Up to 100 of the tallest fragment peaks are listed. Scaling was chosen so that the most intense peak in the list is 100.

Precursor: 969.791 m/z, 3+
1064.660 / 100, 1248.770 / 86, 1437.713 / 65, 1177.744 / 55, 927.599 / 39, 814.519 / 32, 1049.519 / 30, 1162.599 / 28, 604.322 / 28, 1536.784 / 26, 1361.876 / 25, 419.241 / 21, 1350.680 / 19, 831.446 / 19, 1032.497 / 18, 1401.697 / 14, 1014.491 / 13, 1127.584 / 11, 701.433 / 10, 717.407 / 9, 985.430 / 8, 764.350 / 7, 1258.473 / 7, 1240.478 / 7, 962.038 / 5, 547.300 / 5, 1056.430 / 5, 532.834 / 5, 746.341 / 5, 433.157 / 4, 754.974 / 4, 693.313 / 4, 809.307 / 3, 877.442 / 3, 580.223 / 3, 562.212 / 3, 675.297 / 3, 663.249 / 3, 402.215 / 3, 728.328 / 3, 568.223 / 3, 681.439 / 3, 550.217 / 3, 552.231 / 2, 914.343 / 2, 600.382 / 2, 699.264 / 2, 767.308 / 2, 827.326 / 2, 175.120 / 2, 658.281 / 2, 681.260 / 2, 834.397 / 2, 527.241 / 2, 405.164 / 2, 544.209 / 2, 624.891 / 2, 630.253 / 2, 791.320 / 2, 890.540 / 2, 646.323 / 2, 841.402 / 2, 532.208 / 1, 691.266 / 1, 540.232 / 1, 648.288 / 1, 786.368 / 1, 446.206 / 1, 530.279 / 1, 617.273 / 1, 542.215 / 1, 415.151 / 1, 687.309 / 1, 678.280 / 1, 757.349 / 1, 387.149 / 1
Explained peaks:
- 1437.71: y12
- 1049.52: y8
- 1162.60: y9
- 604.32: y5
- 1536.78: y13
- 419.24: y3
- 1350.68: y11
- 831.45: y7
- 1032.50: y8-NH3
- 717.41: y6
- 1240.48: b12-H2O
- 547.30: y4
- 1056.43: b10
- 809.31: b7-H2O
- 402.22: y3-NH3
- 568.22: b5
- 550.22: b5-H2O
- 699.26: b6
- 827.33: b7
- 175.12: y1
- 681.26: b6-H2O
- 405.16: b4
- 540.23: a5
- 446.21: LW(diox)N internal
- 530.28: y4-NH3
- 387.15: b4-H2O
Proposed sequence: TTSDYMQSAADSLVSTSLW(diox)NIGQPFR [good, 90%]
Elemental formula: C125H191N33O45S
Intensity explained: 38%
Bond coverage: 16 of 25

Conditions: Organisms in this study: Homo sapiens and Toxoplasma gondii RH. Sample conditions: strain: RH AP2XII-1 mAID / AP2XI-2 mAID; material: infected human foreskin fibroblast cells; genotype: AP2XII-1 and AP2XI-2 conditional double knockdown (auxin-inducible degron); treatment: indole-3-acetic acid (AP2 depletion); time: 48 h; medium: DMEM with 10% fetal bovine serum. Digestion protease: trypsin. Spectra were acquired on Q Exactive HF.